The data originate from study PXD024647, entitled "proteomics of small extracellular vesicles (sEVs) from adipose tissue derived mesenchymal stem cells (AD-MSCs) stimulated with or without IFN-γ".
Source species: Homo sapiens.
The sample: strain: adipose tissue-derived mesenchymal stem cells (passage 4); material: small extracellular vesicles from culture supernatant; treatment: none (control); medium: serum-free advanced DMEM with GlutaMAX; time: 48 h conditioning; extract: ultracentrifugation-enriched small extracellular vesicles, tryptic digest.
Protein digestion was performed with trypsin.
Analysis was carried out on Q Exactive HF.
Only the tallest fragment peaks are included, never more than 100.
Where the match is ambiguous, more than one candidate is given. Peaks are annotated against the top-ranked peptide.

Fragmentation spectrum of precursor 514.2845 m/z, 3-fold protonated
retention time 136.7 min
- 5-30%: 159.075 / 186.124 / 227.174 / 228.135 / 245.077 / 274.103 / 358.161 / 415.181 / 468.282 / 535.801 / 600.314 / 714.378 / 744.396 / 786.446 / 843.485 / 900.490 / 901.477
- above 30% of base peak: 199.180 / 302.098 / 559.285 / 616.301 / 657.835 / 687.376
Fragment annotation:
| m/z | ion |
|---|---|
| 559.29 | y5 |
| 687.38 | y6 +K |
| 786.45 | y7 +V |
| 900.49 | y8 +N |
| 657.84 | y11++ +DE(cam)L |
| 714.38 | y12++ +I |
| 227.17 | b2 +II |
| 199.18 | a2 |
| 159.08 | internal GT |
| 228.14 | internal LN |
| 274.10 | internal DE(cam)-CO |
| 302.10 | internal DE(cam) |
| 415.18 | internal IDE(cam) |
Shortlist:
  IIDE(cam)LNVKPEGTR (0.45)
  IID(cam)ELNVKPEGTR (0.20)
Same sequence; the site is what is uncertain.
Observed mass: 1539.832 Da